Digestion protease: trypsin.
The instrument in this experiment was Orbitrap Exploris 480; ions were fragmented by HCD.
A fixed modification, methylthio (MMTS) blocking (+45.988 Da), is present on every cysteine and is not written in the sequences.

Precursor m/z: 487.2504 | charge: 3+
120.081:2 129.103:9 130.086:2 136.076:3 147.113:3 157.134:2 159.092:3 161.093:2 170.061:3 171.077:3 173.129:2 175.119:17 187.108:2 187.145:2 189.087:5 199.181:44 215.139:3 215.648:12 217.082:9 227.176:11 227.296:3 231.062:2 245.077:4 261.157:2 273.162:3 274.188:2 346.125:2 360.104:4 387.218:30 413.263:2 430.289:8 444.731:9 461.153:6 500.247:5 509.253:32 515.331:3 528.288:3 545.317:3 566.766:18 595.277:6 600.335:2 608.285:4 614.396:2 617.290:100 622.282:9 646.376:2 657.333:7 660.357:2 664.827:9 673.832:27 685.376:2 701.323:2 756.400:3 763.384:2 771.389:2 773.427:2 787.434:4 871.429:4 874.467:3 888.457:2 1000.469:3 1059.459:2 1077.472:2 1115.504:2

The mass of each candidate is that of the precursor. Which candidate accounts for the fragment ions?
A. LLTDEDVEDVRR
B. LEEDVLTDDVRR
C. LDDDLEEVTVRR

The answer is LLTDEDVEDVRR, option A.

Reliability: 99%
Ions assigned: y1 (175.119), y3 (430.289), y3++ (215.648), y4 (545.317), y4++ (273.162), y6 (773.427), y6++ (387.218), y7 (888.457), y7++ (444.731), y8++ (509.253), y9++ (566.766), y10++ (617.290), y11++ (673.832), b2 (227.176), y3-NH3 (413.263), y4-NH3 (528.288), y5-NH3 (657.333), y6-NH3 (756.400), y7-NH3 (871.429), y8-NH3 (1000.469), y8-H2O++ (500.247), y9-NH3 (1115.504), y10-H2O++ (608.285), y11-H2O++ (664.827), a2 (199.181), int LT-CO (187.145), int TD-CO (189.087), int LT (215.139), int TD (217.082), int DE (245.077), int TDE (346.125), int DED (360.104), int TDED (461.153)